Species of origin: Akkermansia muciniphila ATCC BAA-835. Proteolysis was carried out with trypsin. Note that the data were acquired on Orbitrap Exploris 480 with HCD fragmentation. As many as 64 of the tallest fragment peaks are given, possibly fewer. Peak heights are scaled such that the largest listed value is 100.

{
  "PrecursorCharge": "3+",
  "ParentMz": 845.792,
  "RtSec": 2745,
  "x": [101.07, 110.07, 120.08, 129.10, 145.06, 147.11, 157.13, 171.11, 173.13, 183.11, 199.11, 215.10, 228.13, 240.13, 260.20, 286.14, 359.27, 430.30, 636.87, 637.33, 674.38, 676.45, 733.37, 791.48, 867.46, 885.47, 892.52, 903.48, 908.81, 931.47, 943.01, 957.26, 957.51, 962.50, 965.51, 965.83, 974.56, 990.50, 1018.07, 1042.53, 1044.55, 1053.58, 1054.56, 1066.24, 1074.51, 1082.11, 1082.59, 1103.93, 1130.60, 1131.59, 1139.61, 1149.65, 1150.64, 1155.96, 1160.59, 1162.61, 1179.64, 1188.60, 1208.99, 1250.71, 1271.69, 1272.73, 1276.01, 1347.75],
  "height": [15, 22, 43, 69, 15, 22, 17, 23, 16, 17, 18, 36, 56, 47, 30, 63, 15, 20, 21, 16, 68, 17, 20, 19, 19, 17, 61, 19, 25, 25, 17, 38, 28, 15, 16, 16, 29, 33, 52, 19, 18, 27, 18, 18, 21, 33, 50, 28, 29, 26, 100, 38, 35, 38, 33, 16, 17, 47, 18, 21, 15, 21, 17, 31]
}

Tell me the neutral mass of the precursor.
Computed: 2534.354 Da. Method: (m/z − 1.00728) × 3.

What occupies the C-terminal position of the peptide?
Lysine, symbol K.

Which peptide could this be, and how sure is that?
GSLN[Deamidated]GASFRVPTPTGSLTDFVAVLK (probable)

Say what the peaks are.
immonium F = 120.08, y1-H2O = 129.10, b2 = 145.06, y1 = 147.11, internal VA = 171.11, internal PT = 199.11, b3-H2O = 240.13, y2 = 260.20, internal LN[Deamidated]G = 286.14, y3 = 359.27, y4 = 430.30, y13++ = 674.38, y8 = 892.52, a10 = 962.50, y18++ = 974.56, b10 = 990.50, y19++ = 1018.07, y20++ = 1053.58, y21++ = 1082.11, y22-H2O++ = 1130.60, y22++ = 1139.61, y11 = 1149.65, b12 = 1188.60, y12 = 1250.71, y13 = 1347.75

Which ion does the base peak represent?
You are looking at y22++ at m/z 1139.61, which corresponds to the last 22 residues (NGASFRVPTPTGSLTDFVAVLK), charge 2+.

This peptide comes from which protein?
Glyceraldehyde-3-phosphate dehydrogenase (Amuc_1417, B2UKW7), residues 224 to 248.